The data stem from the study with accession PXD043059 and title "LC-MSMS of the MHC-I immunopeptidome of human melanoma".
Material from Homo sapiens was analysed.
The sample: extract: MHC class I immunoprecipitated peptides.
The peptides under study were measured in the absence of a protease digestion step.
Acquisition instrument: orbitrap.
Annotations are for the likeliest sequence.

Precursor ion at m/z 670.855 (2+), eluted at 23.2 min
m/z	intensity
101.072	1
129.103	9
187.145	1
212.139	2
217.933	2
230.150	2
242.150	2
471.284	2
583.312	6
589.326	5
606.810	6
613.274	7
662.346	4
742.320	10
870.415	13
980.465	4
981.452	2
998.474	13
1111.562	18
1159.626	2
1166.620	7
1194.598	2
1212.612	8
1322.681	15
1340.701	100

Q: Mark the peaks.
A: 1340.701 p, 1111.562 y9, 870.415 y7, 998.474 y8, 742.320 y6, 1212.612 y10, 613.274 y5, 606.810 y10(2+), 980.465 y8-H2O, 662.346 p-NH3(2+), 1159.626 b10, 981.452 y8-NH3, 1194.598 y10-H2O, 212.139 b2-H2O, 230.150 b2, 101.072 immonium Q

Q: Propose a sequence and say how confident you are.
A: KTIQKEGRMSY
Chance of being right: 0.99
Also possible: none in contention